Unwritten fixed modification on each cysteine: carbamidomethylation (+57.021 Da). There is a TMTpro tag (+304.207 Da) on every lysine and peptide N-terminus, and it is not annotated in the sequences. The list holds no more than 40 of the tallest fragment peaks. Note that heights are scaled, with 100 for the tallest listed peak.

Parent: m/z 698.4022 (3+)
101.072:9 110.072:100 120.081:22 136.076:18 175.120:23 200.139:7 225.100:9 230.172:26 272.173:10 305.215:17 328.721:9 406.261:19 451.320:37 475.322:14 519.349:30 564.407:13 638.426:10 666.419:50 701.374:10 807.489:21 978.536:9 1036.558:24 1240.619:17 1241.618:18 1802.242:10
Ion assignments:
101.072,Q immonium
110.072,H immonium
120.081,F immonium
305.215,cleaved tag
406.261,b1
451.320,y1
519.349,b2
564.407,y2
638.426,a3
666.419,b3
701.374,b10²⁺
807.489,y4
1036.558,b7
Peptide matches:
- TLFPGTDHIDQLK: 0.99
Calculated monoisotopic mass: 2092.1814 Da
Bonds covered: 8 of 12
Protein's organism: Mus musculus
Observed mass: 2092.185 Da
Order not shown by the fragments: P4-D7, H8-I9

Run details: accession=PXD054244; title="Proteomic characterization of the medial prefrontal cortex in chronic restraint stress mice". Material from Mus musculus was analysed. Experimental condition: material: medial prefrontal cortex. The sample was digested using trypsin. Acquisition instrument: Orbitrap Fusion Lumos.